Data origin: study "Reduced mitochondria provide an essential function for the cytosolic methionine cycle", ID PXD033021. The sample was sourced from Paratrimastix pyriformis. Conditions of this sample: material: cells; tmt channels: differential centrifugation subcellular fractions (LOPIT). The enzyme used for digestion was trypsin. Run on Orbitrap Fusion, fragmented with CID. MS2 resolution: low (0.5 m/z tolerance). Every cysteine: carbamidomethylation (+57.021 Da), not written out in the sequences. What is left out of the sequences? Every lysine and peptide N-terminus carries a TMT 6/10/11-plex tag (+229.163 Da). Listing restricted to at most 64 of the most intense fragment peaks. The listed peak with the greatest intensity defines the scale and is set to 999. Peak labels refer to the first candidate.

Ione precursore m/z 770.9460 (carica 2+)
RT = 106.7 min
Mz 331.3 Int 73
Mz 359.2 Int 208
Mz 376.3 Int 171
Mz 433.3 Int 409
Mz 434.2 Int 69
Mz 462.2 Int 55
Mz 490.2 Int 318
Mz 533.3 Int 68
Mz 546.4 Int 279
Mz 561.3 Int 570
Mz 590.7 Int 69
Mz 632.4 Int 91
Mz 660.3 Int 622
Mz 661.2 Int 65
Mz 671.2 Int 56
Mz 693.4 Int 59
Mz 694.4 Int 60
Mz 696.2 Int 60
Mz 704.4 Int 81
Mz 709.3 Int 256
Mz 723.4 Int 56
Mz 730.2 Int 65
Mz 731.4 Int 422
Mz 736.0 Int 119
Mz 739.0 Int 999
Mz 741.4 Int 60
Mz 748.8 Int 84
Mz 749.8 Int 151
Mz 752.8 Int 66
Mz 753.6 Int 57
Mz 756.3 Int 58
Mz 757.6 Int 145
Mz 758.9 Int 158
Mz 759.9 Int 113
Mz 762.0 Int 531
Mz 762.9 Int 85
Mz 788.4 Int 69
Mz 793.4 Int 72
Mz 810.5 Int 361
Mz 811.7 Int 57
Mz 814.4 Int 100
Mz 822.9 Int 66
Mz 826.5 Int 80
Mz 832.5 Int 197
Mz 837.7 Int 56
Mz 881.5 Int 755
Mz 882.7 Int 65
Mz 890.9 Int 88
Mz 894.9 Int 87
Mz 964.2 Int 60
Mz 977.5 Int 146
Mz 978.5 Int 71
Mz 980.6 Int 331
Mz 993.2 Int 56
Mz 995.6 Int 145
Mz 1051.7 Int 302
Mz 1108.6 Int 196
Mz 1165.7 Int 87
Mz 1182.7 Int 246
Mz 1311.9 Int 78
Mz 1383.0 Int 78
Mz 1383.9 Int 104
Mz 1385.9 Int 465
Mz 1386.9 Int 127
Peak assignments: 376.3 -> y1 +K; 433.3 -> y2 +G; 546.4 -> y3 +L; 709.3 -> y4 +Y; 810.5 -> y5 +T; 881.5 -> y6 +A; 980.6 -> y7 +V; 1051.7 -> y8 +A; 1182.7 -> y9 +M; 359.2 -> b1 +E; 490.2 -> b2 +M; 561.3 -> b3 +A; 660.3 -> b4 +V; 731.4 -> b5 +A; 832.5 -> b6 +T; 995.6 -> b7 +Y; 1108.6 -> b8 +L; 793.4 -> y5-17; 814.4 -> b6-18; 977.5 -> b7-18; 331.3 -> a1; 462.2 -> a2; 533.3 -> a3; 632.4 -> a4; 1165.7 -> b9 or y9-17; 762.0 -> precursor-18^2; 434.2 -> y2+i; 661.2 -> b4+i
Best match: EMAVATYLGK, probability 0.99
Elemental formula: C64[13C]8H119N13[15N]2O19S
Calculated monoisotopic mass: 1539.8736 Da
Precursor mass error: +2.5 ppm
Explained intensity: 63%
Cleavages seen: 9 of 9
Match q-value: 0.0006
Protein match: T-complex protein 1 subunit gamma (PAPYR_254, A0ABQ8UV95)
Protein positions: 426-435
Taxon: Paratrimastix pyriformis
Neutral mass: 1539.877 Da
Peptide ends: one end was not made by the enzyme
Order not shown by the fragments: none